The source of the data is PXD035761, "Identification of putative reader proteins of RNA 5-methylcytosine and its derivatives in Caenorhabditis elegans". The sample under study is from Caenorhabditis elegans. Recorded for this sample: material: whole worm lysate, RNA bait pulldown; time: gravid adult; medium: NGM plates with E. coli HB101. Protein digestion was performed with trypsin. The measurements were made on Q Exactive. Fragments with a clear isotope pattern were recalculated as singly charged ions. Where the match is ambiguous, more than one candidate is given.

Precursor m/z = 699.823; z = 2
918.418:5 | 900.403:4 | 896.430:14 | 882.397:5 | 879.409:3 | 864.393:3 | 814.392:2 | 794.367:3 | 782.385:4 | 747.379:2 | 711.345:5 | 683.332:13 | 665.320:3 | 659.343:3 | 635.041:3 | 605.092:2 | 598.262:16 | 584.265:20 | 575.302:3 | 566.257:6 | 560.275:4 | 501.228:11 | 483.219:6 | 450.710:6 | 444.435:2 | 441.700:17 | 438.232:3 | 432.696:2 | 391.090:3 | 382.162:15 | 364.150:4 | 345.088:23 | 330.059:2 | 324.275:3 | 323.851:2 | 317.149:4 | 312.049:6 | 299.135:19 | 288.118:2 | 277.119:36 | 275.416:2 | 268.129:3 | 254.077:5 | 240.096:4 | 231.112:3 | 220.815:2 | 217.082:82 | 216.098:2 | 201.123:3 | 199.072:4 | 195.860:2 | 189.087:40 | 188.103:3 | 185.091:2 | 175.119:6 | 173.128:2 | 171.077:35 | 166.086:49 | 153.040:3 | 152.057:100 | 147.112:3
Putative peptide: STQPSTNTTVSEF
Confidence in the match: 99%
Alternatives: nothing close
Elemental formula: C58H91N15O25
Calculated mass: 1397.6311 Da
Explained intensity: 56%
Cleavages seen: 7 of 12
Protein's organism: Caenorhabditis elegans
Order not fixed by the main ion series: S1-T2, P4-S5, T6-N7, S11-E12
Peak annotations:
918.418:5 b(9) | 900.403:4 b(9)-18 | 896.430:14 n/a | 882.397:5 n/a | 879.409:3 n/a | 864.393:3 n/a | 814.392:2 n/a | 794.367:3 n/a | 782.385:4 n/a | 747.379:2 n/a | 711.345:5 n/a | 683.332:13 y(6) | 665.320:3 y(6)-18 | 659.343:3 n/a | 635.041:3 n/a | 605.092:2 n/a | 598.262:16 n/a | 584.265:20 b(6)-18 | 575.302:3 n/a | 566.257:6 n/a | 560.275:4 n/a | 501.228:11 b(5) | 483.219:6 b(5)-18 | 450.710:6 n/a | 444.435:2 n/a | 441.700:17 n/a | 438.232:3 n/a | 432.696:2 n/a | 391.090:3 n/a | 382.162:15 y(3) | 364.150:4 y(3)-18 | 345.088:23 n/a | 330.059:2 n/a | 324.275:3 n/a | 323.851:2 n/a | 317.149:4 b(3) | 312.049:6 n/a | 299.135:19 b(3)-18 | 288.118:2 n/a | 277.119:36 y(2)-18 | 275.416:2 n/a | 268.129:3 n/a | 254.077:5 n/a | 240.096:4 n/a | 231.112:3 n/a | 220.815:2 n/a | 217.082:82 int(SE) | 216.098:2 int(TN) | 201.123:3 int(TV) | 199.072:4 int(SE-18) | 195.860:2 n/a | 189.087:40 b(2) | 188.103:3 int(TN-28) | 185.091:2 int(PS) | 175.119:6 n/a | 173.128:2 int(TV-28) | 171.077:35 b(2)-18 | 166.086:49 y(1) | 153.040:3 n/a | 152.057:100 n/a | 147.112:3 n/a